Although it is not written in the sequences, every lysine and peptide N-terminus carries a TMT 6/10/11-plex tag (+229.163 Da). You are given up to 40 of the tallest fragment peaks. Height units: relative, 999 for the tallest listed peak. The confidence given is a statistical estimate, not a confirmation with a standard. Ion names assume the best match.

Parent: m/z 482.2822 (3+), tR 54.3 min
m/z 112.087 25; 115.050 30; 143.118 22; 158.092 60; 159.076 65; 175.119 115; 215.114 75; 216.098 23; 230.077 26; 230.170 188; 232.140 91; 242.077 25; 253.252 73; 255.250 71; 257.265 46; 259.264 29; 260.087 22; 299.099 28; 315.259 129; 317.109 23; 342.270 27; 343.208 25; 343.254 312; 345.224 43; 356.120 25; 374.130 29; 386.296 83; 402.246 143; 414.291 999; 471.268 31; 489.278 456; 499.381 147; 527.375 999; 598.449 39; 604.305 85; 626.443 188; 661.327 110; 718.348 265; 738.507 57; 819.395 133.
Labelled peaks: 112.087: immonium R-NH3; 115.050: int. GG; 158.092: y1-NH3; 159.076: int. TG; 175.119: y1; 215.114: y2-NH3; 216.098: int. TGG; 230.077: int. GGD; 230.170: tag ion; 232.140: y2; 242.077: int. GDS-H2O; 260.087: int. GDS; 315.259: a1; 317.109: int. GGDS; 343.254: b1; 345.224: y3; 386.296: a2; 402.246: y4; 414.291: b2; 471.268: y5-H2O; 489.278: y5; 499.381: a3; 527.375: b3; 598.449: a4; 604.305: y6; 626.443: b4; 661.327: y7; 718.348: y8; 819.395: y9
Candidate peptides:
- IALVTGGDSGIGR - 0.99
Calculated mass: 1443.8248 Da
Precursor mass error: -0.0 ppm
Intensity explained: 92%
Cleavages seen: 12 of 12
Source protein: NADPH-dependent aldehyde reductase 1 (KIW84_030484, A0A9D4XPH4)
Position in protein: 44-56
Taxon: Pisum sativum
Residues the ladder does not order: none

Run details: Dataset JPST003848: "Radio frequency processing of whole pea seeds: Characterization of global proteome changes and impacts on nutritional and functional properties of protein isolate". organism=Lathyrus oleraceus subsp. oleraceus. Experimental condition: material: seed protein isolate. Digested with trypsin. Acquired on Q Exactive.